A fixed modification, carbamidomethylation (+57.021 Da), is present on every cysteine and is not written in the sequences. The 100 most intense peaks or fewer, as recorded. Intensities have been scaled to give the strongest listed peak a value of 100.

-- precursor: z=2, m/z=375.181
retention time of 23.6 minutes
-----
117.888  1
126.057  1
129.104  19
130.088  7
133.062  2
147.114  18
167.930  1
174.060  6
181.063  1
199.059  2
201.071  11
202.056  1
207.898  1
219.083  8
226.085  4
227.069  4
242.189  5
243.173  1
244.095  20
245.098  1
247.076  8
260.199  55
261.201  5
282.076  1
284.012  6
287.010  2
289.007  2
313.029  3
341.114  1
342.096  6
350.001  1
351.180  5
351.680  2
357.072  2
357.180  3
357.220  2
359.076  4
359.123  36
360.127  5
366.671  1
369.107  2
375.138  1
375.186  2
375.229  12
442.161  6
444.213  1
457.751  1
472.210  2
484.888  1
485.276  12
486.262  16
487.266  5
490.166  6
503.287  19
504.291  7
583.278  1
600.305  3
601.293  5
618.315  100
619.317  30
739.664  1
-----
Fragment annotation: 147.114 y1, 260.199 y2, 503.287 y4, 618.315 y5, 247.076 b2, 490.166 b4, 129.104 y1-18, 130.088 y1-17, 242.189 y2-18, 243.173 y2-17, 357.220 y3-18, 485.276 y4-18, 486.262 y4-17, 600.305 y5-18, 601.293 y5-17, 219.083 a2, 366.671 precursor-17^2+, 244.095 internal-DQ, 357.180 internal-QDL, 359.123 internal-DQD, 472.210 internal-DQDL, 245.098 internal-DQ 13C, 261.201 y2 13C, 360.127 internal-DQD 13C, 487.266 y4-17 13C, 504.291 y4 13C, 619.317 y5 13C
Call: MDQDLK
Assignment confidence: 95%
PTMs: none
Calculated monoisotopic mass: 748.3425 Da
Observed mass: 748.347 Da
Residues the ladder does not order: Q3-D4

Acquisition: The biological source of the sample is Homo sapiens. The peptides come from proteins digested with trypsin. These are HCD spectra.